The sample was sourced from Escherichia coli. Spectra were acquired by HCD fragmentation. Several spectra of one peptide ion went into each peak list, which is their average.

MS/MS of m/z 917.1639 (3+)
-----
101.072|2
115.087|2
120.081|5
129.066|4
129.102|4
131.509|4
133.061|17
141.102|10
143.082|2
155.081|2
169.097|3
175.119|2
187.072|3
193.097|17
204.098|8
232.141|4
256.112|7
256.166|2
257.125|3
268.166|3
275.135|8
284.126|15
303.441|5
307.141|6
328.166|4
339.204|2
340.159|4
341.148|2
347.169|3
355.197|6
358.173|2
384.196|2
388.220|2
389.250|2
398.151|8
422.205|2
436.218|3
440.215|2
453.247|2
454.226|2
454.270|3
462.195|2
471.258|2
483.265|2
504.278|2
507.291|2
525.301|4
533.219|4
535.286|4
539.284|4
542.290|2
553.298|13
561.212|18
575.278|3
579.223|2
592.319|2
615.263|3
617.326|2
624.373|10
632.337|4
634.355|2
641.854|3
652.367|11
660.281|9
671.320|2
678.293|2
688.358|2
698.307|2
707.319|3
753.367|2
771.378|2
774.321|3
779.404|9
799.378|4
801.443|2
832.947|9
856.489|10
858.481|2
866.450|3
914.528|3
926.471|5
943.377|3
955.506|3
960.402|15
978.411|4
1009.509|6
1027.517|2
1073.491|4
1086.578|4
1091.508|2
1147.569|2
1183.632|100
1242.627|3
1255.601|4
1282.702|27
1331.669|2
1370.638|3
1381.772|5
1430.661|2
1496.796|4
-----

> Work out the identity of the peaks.
y1 +R = 175.12 | y2 +G = 232.14 | y3 +D = 347.17 | y4 +D = 462.20 | y5 +L = 575.28 | y6 +L = 688.36 | y7 +L = 801.44 | y8 +I = 914.53 | y10 +GD = 1086.58 | y11 +P = 1183.63 | y11²⁺ = 592.32 | y12 +V = 1282.70 | y12²⁺ = 641.85 | y13 +V = 1381.77 | y14 +D = 1496.80 | y16²⁺ +PA = 832.95 | b3 +E(pyro)KV = 339.20 | y10-NH3²⁺ = 535.29 | internal-GLP = 268.17 | internal-PAD = 284.13

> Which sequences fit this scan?
E(pyro)KVGIDYKGLPADVVPGDILLLDDGR (very strong)

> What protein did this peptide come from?
Pyruvate kinase II (pykA, P21599), residues 108 to 133.